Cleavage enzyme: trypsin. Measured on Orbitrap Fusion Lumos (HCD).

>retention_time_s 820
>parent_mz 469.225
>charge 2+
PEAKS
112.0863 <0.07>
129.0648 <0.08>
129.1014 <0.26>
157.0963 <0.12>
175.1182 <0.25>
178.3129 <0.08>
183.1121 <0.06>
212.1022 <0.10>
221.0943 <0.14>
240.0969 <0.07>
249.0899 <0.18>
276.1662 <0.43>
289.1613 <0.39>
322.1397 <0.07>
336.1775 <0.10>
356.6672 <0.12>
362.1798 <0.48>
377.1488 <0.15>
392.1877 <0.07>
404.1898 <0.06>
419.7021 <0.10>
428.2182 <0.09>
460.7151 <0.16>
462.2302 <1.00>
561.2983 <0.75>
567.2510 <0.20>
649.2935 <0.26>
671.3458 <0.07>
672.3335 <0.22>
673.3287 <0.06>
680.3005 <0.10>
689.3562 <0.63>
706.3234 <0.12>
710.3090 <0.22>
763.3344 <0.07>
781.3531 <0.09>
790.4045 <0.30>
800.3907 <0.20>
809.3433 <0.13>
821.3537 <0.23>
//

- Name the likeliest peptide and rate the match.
  M[Oxidation]TQVGETR
How sure: very strong, 99%

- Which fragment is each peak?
  462.2302: y4 | 561.2983: y5 | 689.3562: y6 | 276.1662: y2 | 790.4045: y7 | 129.1014: int. VG-CO | 175.1182: y1 | 672.3335: y6-NH3 | 249.0899: b2 | 460.7151: p-NH3++ | 377.1488: b3 | 221.0943: a2 | 157.0963: int. VG | 336.1775: y6-H2O++ | 671.3458: y6-H2O | 763.3344: b7 | 112.0863: imm R-NH3

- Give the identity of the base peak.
  At m/z 462.2302: y4, corresponding to the last 4 residues (GETR), charge 1+.